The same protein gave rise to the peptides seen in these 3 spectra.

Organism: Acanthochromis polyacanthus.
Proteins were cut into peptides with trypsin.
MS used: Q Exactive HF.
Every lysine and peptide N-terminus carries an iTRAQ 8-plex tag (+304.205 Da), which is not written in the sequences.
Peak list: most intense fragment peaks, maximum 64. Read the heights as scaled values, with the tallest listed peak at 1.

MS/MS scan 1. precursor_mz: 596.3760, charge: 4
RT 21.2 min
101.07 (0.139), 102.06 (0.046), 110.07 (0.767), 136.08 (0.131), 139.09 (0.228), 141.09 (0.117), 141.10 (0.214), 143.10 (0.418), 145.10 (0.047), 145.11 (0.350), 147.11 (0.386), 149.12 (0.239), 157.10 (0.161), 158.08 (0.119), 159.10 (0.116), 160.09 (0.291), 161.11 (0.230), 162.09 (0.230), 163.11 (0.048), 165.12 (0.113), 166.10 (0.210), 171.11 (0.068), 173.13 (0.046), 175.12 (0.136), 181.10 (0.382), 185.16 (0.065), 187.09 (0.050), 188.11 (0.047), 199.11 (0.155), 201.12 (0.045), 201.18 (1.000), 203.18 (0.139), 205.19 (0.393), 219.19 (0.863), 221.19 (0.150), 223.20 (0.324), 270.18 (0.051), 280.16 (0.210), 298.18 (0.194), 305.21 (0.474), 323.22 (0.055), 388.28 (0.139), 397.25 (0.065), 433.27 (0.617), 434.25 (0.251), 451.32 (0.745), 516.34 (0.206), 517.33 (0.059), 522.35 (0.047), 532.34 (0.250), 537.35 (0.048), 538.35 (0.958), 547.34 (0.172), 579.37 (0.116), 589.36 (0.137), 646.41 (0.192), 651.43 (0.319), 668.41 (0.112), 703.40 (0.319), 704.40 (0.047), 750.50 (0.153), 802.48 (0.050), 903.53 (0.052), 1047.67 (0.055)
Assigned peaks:
451.32 y1+
538.35 y2+
651.43 y3+
750.50 y4+
1047.67 y7+
433.27 b1+
532.34 b2+
589.36 b3+
703.40 b4+
802.48 b5+
903.53 b6+
668.41 b7++
280.16 internal-PTV-H2O
298.18 internal-PTV
101.07 imm(Q)
305.21 tag ion
Likeliest peptide: QVGNVTKPTVVISK
Confidence in the match: high
Other contenders: none

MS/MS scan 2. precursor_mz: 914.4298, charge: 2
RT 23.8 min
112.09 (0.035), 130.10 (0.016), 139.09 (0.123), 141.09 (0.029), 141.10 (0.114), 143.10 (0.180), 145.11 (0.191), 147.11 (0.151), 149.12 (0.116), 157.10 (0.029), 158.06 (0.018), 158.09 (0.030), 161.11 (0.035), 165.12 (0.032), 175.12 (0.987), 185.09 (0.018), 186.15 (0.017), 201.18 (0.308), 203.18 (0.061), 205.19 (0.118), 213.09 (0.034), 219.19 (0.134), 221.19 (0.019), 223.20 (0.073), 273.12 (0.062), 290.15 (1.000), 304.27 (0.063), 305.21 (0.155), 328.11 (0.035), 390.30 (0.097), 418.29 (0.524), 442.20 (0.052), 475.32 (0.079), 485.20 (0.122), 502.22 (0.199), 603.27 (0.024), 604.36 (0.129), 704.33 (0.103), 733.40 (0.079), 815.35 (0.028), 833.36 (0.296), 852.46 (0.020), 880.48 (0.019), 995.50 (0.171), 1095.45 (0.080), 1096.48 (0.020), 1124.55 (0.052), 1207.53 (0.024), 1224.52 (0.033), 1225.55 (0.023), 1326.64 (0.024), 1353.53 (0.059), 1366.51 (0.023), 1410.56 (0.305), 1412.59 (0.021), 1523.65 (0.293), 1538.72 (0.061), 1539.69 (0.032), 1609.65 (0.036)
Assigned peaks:
175.12 y1+
290.15 y2+
502.22 y4+
603.27 y5+
704.33 y6+
833.36 y7+
1095.45 y9+
1224.52 y10+
1353.53 y11+
1410.56 y12+
418.29 b1+
475.32 b2+
604.36 b3+
733.40 b4+
880.48 b5+
995.50 b6+
1124.55 b7+
1326.64 b9+
1538.72 b11+
158.09 y1-NH3+
273.12 y2-NH3+
485.20 y4-NH3+
815.35 y7-H2O+
390.30 a1+
185.09 internal-PD-CO
213.09 internal-PD
328.11 internal-PDD
112.09 imm(R-NH3)
305.21 tag ion
Likeliest peptide: LGEEFDETTPDDR
Confidence in the match: high
Other contenders: none

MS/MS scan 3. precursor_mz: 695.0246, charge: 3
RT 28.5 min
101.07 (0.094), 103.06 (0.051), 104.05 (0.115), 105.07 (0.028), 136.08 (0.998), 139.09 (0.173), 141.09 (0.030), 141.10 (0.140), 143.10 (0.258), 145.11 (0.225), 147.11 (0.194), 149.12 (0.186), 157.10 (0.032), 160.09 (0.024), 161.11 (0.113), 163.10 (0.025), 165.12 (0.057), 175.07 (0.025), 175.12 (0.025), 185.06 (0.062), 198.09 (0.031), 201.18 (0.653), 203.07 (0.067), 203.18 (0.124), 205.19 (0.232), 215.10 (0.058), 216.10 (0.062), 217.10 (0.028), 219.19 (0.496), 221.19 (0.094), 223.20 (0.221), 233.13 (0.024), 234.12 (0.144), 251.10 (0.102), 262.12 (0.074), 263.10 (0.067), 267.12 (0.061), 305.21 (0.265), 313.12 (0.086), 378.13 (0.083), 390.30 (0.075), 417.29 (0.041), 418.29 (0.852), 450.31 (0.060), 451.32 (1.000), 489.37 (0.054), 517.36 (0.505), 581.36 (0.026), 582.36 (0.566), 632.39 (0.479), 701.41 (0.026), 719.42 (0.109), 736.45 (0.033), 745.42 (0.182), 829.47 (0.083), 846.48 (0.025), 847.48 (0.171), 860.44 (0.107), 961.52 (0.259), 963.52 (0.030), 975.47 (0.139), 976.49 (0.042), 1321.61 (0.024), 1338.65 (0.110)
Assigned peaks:
451.32 y1+
582.36 y2+
745.42 y3+
860.44 y4+
975.47 y5+
418.29 b1+
517.36 b2+
632.39 b3+
719.42 b4+
847.48 b5+
961.52 b6+
1338.65 b9+
701.41 b4-H2O+
829.47 b5-H2O+
1321.61 b9-NH3+
390.30 a1+
489.37 a2+
175.07 internal-DS-CO
185.06 internal-DS-H2O
203.07 internal-DS
215.10 internal-VD
234.12 internal-NF-CO
262.12 internal-NF
263.10 internal-FD
378.13 internal-FDD
101.07 imm(Q)
104.05 imm(M)
136.08 imm(Y)
305.21 tag ion
Likeliest peptide: LVDSQNFDDYMK
Confidence in the match: high
Other contenders: none

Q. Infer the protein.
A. Cellular retinoic acid-binding protein 1 (A0A3Q1FVP0).

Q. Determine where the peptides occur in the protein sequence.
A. LVDSQNFDDYMK (11-22), QVGNVTKPTVVISK (32-45), LGEEFDETTPDDR (67-79).

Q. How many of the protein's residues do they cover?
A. 39 of 132 residues, which is 30%.